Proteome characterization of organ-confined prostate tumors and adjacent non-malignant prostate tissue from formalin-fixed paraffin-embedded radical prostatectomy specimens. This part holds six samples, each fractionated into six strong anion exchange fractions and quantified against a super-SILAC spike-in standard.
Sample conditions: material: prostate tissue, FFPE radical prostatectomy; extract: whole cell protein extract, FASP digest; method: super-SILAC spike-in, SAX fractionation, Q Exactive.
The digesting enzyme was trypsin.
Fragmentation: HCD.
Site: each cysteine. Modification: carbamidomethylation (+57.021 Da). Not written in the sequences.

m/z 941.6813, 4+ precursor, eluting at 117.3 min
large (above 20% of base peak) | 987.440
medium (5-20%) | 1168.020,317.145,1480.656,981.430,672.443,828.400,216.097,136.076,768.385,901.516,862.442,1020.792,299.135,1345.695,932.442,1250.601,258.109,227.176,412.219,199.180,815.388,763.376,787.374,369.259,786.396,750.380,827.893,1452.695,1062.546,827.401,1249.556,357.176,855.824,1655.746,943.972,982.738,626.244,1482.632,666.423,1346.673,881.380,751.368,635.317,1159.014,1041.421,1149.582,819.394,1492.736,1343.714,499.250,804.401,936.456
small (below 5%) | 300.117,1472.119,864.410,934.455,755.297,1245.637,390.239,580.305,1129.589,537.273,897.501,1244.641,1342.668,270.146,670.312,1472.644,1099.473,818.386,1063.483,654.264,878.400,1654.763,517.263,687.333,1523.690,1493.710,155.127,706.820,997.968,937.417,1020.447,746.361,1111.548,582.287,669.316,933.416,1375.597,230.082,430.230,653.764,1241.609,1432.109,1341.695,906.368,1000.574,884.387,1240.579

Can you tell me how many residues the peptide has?
It has 34 residues.

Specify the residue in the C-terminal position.
Lysine, i.e. K.

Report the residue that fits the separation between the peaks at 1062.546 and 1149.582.
With a residue mass of 87.032, serine (S) matches the gap of 87.036.

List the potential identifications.
TNTLSTSVPN(+0.98)SYYPDETHTMASDTSSLVQSHTYK (prob. 0.95)

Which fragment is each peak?
136.076,Y immonium
216.097,b2
299.135,b3-H2O
300.117,b3-NH3
317.145,b3
412.219,b4-H2O
430.230,b4
499.250,b5-H2O
517.263,b5
626.244,int PN(+0.98)SYY
635.317,y5
687.333,b7-H2O
746.361,y6-NH3
763.376,y6
786.396,b8-H2O
787.374,b8-NH3
804.401,b8
827.893,y15++
828.400,y15++ isotope
862.442,y7
878.400,y16++
937.417,parent-NH3++++
987.440,y26+++
1020.447,y27+++
1062.546,y9
1149.582,y10
1159.014,y21-H2O++
1168.020,y21++
1240.579,y22-H2O++
1249.556,y22++
1432.109,y25++
1452.695,y13
1472.119,y26-NH3++
1480.656,y26++
1654.763,y15

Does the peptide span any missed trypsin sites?
Zero missed sites.